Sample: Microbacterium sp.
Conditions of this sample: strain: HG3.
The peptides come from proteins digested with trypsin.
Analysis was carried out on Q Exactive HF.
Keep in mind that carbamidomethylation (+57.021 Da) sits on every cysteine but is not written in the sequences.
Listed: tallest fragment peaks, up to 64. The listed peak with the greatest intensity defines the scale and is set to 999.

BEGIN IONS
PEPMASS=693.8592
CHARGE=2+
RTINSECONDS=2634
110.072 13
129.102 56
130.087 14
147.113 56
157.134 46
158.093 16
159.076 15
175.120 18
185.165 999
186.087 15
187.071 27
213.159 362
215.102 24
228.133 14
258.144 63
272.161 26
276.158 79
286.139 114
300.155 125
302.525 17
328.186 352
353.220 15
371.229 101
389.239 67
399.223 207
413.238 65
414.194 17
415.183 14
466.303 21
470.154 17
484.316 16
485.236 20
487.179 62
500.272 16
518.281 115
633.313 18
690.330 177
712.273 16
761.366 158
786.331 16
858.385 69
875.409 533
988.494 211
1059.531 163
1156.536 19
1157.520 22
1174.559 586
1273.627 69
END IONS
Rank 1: IVDAINAGDEIEK
Chance of being right: 0.99
Modified residues: none; Chemical formula: C59H99N15O23; Share of listed intensity explained: 92%; Precursor neutral mass: 1385.704 Da; Stretches of unproven order: none
Fragment matches:
ion	m/z
y1-H2O	129.10
y1-NH3	130.09
y1	147.11
int. NA-CO	158.09
int. DA-CO	159.08
a2	185.17
int. NA	186.09
int. DA	187.07
b2	213.16
int. VD	215.10
int. IN	228.13
y2-H2O	258.14
y2	276.16
int. VDA	286.14
int. DAI	300.16
b3	328.19
y3-H2O	371.23
y3	389.24
b4	399.22
int. GDEI	415.18
y4-H2O	500.27
y4	518.28
y5	633.31
y6	690.33
y7	761.37
y8-NH3	858.39
y8	875.41
y9	988.49
y10	1059.53
y11	1174.56
y12	1273.63